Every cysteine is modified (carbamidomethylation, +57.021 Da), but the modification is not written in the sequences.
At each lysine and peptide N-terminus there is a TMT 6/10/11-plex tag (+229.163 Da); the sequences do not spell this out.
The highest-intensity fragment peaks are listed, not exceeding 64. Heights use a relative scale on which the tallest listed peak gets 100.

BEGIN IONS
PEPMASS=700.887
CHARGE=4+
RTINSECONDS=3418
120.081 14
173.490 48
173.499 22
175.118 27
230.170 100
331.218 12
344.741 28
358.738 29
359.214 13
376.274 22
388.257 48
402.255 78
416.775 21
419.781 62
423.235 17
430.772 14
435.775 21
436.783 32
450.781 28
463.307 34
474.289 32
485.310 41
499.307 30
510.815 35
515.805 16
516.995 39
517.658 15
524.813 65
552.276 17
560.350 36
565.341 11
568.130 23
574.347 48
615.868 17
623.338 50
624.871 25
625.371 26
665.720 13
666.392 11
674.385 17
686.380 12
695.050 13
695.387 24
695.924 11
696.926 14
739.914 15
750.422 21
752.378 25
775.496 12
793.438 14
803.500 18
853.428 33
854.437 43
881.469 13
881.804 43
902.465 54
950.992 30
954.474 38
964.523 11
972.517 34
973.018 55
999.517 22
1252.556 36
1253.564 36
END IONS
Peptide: EKSPPPPKPCSGAVEETFR (99%)
Chemical formula: C116[13C]12H205N28[15N]3O36S | Monoisotopic mass: 2799.5198 Da | Explained intensity: 35% | Bonds covered: 10 of 18 | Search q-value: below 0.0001 | Neutral mass: 2799.519 Da | Order not fixed by the main ion series: P6-K8, P9-A13, V14-E15, T17-F18
Ions assigned: imm. F at 120.08 | y1 at 175.12 | whole tag at 230.17 | a1 at 331.22 | b2(2+) at 358.74 | b1 at 359.21 | b3(2+) at 402.26 | y3 at 423.24 | b4(2+) at 450.78 | b5(2+) at 499.31 | b8(3+) at 517.00 | y4 at 552.28 | b13(3+) at 674.39 | b15(3+) at 750.42 | b16(3+) at 793.44 | b3 at 803.50 | y14(2+) at 902.47 | y15(2+) at 950.99 | y16(2+) at 999.52 | y11 at 1252.56 | y11 isotope at 1253.56
Probable second peptide in the scan: KSWSTVTTECSK/3 at m/z 701.06, with y1 at 376.27 | y2 at 463.31 | y3 at 623.34 | y4 at 752.38 | y5 at 853.43 | y6 at 954.47

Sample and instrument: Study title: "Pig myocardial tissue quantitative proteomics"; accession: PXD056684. The sample was prepared from Sus scrofa domesticus. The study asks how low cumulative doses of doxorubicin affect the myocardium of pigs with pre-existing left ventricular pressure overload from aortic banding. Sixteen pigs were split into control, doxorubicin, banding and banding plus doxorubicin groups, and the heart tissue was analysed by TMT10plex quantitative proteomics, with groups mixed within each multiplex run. Conditions of this sample: strain: Large White; material: myocardial tissue. The protease here was trypsin. Instrument: Orbitrap Fusion, HCD.